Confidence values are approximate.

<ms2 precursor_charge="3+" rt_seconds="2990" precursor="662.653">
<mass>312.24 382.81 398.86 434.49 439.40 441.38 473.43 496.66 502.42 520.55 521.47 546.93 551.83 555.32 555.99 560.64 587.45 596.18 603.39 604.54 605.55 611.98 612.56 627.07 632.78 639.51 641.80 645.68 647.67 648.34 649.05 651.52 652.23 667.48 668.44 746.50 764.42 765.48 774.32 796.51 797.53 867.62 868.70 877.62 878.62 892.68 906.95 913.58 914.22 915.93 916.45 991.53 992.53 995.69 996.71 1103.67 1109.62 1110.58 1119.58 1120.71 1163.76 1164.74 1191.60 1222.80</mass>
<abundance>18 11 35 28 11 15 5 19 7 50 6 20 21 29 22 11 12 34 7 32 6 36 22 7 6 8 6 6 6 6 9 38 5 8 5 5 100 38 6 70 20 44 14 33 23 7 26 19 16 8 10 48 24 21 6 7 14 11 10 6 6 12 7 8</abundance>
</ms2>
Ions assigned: [(312.24, "y2+ +HR"), (441.38, "y3+ +E"), (604.54, "y4+ +Y"), (764.42, "y5+ +C(cam)"), (382.81, "y5++"), (877.62, "y6+ +I"), (439.40, "y6++"), (991.53, "y7+ +N"), (496.66, "y7++"), (1119.58, "y8+ +Q"), (560.64, "y8++"), (596.18, "y9++ +A"), (520.55, "b2+ +(tmtpro)-SQ"), (667.48, "b3+ +F"), (796.51, "b4+ +E"), (867.62, "b5+ +A"), (995.69, "b6+ +Q"), (1109.62, "b7+ +N"), (555.32, "b7++"), (1222.80, "b8+ +I"), (611.98, "b8++"), (746.50, "y5-H2O+"), (502.42, "b2-H2O+"), (639.51, "a3+"), (521.47, "b2+ 13C"), (605.55, "y4+ 13C"), (765.48, "y5+ 13C"), (797.53, "b4+ 13C"), (868.70, "b5+ 13C"), (878.62, "y6+ 13C"), (992.53, "y7+ 13C"), (996.71, "b6+ 13C"), (1110.58, "b7+ 13C"), (1120.71, "y8+ 13C")]
Peptide call: (tmtpro)-SQFEAQNIC(cam)YEHR, probability 99%
Share of listed intensity explained: 67%
Bond coverage: 10 of 12
Order taken from the database: S1-Q2, H12-R13

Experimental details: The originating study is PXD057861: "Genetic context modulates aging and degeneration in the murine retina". Species of origin: Mus musculus. Proteins were subjected to digestion with trypsin. Fragment spectra were generated by CID and measured on Orbitrap Eclipse. Fragments were measured at unit resolution, so match them within 0.5 m/z.